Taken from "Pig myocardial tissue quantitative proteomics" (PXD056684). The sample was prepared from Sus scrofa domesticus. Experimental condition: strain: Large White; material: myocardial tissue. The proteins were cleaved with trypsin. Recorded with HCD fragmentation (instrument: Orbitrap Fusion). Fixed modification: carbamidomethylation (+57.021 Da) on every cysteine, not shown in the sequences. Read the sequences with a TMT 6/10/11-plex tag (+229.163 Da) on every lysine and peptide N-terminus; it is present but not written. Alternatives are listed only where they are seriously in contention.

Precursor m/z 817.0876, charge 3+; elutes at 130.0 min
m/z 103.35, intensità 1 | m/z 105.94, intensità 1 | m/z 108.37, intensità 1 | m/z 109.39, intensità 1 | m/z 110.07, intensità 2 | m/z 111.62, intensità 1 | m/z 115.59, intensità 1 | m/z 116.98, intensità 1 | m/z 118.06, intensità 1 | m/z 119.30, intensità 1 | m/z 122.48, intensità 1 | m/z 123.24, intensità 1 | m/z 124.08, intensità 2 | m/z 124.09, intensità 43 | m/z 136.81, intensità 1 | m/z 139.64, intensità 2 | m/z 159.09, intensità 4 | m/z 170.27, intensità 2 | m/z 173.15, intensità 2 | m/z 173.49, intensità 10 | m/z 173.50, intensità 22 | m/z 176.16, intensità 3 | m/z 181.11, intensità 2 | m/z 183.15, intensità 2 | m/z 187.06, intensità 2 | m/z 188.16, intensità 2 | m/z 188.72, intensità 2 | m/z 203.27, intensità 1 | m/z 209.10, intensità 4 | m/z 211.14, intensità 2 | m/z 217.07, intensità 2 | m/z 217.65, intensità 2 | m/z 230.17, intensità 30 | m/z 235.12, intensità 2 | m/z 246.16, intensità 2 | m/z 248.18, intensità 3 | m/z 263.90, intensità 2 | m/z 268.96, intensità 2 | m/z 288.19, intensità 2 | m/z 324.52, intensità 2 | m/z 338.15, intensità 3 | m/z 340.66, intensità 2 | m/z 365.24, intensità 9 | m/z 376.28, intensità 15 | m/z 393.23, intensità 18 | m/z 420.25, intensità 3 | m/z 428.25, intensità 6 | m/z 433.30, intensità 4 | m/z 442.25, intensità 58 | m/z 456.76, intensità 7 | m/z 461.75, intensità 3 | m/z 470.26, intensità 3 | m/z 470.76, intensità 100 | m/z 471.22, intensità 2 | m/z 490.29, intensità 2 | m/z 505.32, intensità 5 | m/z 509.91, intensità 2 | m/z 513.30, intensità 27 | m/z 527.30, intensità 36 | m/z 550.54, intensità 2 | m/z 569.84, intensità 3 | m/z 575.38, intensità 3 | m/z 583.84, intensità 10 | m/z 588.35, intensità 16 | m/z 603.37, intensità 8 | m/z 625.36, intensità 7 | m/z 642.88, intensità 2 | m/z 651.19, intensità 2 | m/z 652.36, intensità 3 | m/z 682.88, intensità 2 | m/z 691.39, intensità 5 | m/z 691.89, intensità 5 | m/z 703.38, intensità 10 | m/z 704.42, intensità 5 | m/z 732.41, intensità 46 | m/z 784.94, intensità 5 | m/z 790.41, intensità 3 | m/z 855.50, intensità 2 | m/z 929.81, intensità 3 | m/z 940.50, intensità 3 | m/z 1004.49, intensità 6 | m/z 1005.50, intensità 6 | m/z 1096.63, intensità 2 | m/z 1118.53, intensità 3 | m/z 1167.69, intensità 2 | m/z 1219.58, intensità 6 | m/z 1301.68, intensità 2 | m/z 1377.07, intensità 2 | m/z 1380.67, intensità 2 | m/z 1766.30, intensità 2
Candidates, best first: no confident match
Observed mass: 2448.241 Da